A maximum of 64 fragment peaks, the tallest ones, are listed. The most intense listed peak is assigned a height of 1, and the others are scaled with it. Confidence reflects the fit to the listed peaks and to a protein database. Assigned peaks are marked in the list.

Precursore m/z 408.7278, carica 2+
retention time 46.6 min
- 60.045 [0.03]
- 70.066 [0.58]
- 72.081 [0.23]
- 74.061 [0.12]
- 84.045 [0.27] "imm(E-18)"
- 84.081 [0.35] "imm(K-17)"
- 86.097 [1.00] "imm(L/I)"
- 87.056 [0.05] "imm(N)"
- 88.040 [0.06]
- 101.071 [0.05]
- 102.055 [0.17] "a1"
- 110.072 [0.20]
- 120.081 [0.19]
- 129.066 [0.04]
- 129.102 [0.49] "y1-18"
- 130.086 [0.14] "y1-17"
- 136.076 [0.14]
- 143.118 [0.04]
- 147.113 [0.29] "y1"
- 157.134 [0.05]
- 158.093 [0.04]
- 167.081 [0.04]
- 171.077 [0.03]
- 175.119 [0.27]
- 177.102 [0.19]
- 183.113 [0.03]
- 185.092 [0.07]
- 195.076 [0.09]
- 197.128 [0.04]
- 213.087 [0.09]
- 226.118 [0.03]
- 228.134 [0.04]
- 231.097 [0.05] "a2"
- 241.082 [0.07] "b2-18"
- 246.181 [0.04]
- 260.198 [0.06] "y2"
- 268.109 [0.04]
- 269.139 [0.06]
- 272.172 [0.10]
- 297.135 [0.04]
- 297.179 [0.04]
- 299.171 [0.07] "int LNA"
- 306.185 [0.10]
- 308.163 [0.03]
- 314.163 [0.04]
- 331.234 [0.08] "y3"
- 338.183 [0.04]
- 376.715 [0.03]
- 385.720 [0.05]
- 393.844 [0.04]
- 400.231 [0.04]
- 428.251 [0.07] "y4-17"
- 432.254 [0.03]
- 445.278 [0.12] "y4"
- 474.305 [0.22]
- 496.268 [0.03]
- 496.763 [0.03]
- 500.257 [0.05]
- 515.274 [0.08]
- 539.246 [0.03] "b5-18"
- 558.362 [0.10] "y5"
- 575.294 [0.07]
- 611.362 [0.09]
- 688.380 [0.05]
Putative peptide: EELNALK
Confidence: 0.99
Theoretical neutral mass: 815.4389 Da
Precursor error: +2.6 ppm
Share of listed intensity explained: 46%
Bond coverage: 5 of 6
Stretches of unproven order: none

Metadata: The analysed material came from Homo sapiens. Conditions of this sample: material: cells; extract: anti-Flag immunoprecipitation. Proteins were digested with trypsin. MS/MS on Q Exactive HF, fragmentation by HCD.